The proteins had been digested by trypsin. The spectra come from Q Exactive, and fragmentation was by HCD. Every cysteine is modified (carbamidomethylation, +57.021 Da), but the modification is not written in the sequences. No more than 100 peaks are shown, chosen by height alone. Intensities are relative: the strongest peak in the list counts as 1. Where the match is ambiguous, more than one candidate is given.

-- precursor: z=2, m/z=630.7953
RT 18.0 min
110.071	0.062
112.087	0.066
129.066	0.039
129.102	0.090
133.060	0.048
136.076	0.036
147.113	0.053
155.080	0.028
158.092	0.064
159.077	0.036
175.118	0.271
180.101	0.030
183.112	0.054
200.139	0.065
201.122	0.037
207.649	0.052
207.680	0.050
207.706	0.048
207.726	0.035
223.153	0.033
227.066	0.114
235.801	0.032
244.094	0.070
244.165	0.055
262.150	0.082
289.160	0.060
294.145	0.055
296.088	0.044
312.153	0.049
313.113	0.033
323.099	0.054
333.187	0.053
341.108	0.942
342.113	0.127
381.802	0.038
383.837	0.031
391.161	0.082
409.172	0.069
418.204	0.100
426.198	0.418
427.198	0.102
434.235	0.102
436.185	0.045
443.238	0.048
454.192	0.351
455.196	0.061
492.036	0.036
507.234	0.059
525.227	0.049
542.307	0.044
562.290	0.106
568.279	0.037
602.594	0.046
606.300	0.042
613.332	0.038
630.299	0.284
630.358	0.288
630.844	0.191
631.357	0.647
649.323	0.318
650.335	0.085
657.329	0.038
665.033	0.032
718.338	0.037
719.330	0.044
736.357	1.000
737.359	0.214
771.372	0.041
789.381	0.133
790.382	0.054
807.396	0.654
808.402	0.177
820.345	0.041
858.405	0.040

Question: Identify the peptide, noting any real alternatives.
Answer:
  (pyro)-QDNLASSQTASR	99%

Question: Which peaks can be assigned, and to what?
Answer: {"736.36": "y7", "341.11": "b3", "807.40": "y8", "426.20": "a4", "454.19": "b4", "649.32": "y6", "175.12": "y1", "737.36": "y7+i", "808.40": "y8+i", "789.38": "y8-H2O", "342.11": "b3+i", "227.07": "b2", "562.29": "y5", "427.20": "a4+i", "434.24": "y4", "262.15": "y2", "112.09": "R-NH3 immonium", "158.09": "y1-NH3", "455.20": "b4+i", "323.10": "b3-H2O", "790.38": "y8-H2O+i", "333.19": "y3", "525.23": "b5", "436.19": "b4-H2O", "719.33": "y7-NH3", "159.08": "int AS", "313.11": "a3"}

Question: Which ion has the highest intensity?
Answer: Identity of m/z 736.357: y7 - the last 7 residues (SSQTASR), charge 1+.

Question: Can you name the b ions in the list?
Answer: b2, b3, b4 and b5.